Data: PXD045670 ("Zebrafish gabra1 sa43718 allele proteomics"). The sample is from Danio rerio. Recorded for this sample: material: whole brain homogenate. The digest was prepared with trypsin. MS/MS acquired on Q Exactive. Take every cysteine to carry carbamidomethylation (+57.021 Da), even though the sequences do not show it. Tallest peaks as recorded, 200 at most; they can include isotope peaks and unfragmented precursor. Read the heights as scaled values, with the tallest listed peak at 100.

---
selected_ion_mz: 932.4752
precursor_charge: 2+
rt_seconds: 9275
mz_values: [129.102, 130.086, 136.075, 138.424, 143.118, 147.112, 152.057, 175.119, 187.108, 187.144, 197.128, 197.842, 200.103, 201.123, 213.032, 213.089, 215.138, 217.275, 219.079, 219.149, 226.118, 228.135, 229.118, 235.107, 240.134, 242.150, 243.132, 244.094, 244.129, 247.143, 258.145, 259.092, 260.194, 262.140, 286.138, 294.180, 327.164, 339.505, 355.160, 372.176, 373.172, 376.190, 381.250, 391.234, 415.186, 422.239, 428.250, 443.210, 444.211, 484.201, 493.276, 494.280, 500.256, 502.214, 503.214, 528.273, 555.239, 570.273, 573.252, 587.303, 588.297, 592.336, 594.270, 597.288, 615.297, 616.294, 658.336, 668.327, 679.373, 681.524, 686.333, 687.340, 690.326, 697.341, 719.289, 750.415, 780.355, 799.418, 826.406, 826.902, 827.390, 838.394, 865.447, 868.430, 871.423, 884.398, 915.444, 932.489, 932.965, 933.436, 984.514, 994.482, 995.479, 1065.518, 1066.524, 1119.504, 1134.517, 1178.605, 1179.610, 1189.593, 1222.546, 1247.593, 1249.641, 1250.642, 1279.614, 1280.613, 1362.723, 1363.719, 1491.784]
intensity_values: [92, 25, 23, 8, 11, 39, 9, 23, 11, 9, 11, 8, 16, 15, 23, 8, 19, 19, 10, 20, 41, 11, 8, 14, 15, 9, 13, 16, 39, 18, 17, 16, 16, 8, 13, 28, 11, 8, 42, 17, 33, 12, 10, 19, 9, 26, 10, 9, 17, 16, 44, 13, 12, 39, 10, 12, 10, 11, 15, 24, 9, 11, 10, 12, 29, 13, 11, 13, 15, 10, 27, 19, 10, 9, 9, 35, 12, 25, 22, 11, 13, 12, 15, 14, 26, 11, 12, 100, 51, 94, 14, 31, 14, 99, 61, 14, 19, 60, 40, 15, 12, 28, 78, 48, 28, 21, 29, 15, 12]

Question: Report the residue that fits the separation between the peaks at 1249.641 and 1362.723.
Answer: gap=113.082; residue=leucine or isoleucine (L/I); residue mass=113.084

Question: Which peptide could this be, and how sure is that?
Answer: DKEEIAIAEDASVAQFK - 0.99

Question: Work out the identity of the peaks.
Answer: y1-H2O = 129.102, y1-NH3 = 130.086, y1 = 147.112, internal SV = 187.108, internal AQ = 200.103, internal EI-CO = 215.138, b2-H2O = 226.118, internal KE-H2O = 240.134, internal EI = 243.132, b2 = 244.129, internal KE = 258.145, internal EE = 259.092, y2 = 294.180, b3-H2O = 355.160, internal EEI = 372.176, b3 = 373.172, y3 = 422.239, internal EEIA = 443.210, b4-H2O = 484.201, y4 = 493.276, y4 iso1 = 494.280, b9²⁺ = 500.256, b4 = 502.214, b4 iso1 = 503.214, a5 = 587.303, b5-H2O = 597.288, b5 = 615.297, a6 = 658.336, b6-H2O = 668.327, y6 = 679.373, b6 = 686.333, b6 iso1 = 687.340, y7 = 750.415, b7 = 799.418, y8 = 865.447, y9 = 994.482, y9 iso1 = 995.479, y10 = 1065.518, y10 iso1 = 1066.524, y11 = 1178.605, y11 iso1 = 1179.610, y12 = 1249.641, y12 iso1 = 1250.642, y13 = 1362.723, y13 iso1 = 1363.719

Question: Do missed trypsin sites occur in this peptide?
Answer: n = 1; after K2.

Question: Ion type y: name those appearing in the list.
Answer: y1, y2, y3, y4, y6, y7, y8, y9, y10, y11, y12 and y13.